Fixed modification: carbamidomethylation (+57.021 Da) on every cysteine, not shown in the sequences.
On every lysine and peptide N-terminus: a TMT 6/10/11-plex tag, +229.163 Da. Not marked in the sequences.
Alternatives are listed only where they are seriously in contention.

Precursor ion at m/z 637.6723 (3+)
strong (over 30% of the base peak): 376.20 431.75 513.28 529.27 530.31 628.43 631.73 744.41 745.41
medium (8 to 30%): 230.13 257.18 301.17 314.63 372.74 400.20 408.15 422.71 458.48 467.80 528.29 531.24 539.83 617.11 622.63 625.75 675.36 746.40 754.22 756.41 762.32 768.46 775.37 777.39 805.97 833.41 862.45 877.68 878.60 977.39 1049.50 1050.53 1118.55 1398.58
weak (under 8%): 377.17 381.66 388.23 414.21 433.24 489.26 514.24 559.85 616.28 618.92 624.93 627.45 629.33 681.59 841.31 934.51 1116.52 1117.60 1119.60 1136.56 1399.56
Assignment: AVGAFSATDSFDHK [almost certain, 99%]
PTMs: only the fixed ones
Formula: C80[13C]8H133N19[15N]2O26
Mass error: +0.6 ppm
Intensity explained: 61%
Cleavages seen: 12 of 13
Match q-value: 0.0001
Protein's organism: Homo sapiens
Precursor neutral mass: 1909.995 Da
Order not shown by the fragments: G3-A4
Peak identities: y1 376.20; y2 513.28; y2++ 257.18; y3 628.43; y3++ 314.63; y4 775.37; y4++ 388.23; y5 862.45; y5++ 431.75; y6 977.39; y6++ 489.26; y7++ 539.83; y9++ 618.92; y12++ 756.41; y13++ 805.97; b1 301.17; b2 400.20; b4 528.29; b5 675.36; b6 762.32; b6++ 381.66; b7 833.41; b8 934.51; b8++ 467.80; b9 1049.50; b10 1136.56; b12 1398.58; b13++ 768.46; b6-H2O 744.41; b7-H2O++ 408.15; b10-H2O 1118.55; b10-H2O++ 559.85; p-H2O+++ 631.73; y1 13C 377.17; y2 13C 514.24; y3 13C 629.33; b9 13C 1050.53; b10-H2O 13C 1119.60; b12 13C 1399.56

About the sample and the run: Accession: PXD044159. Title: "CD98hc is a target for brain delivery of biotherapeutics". Sample organism: Homo sapiens. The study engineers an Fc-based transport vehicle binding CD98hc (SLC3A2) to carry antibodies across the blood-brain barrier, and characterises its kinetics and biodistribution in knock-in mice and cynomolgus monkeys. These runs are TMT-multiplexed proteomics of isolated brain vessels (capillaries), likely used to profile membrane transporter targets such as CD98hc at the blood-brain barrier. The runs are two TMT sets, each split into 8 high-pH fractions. Enzymatic digestion was performed using trypsin. Instrument: Orbitrap Fusion; fragmentation: CID. Expect fragment mass errors of up to 0.5 m/z.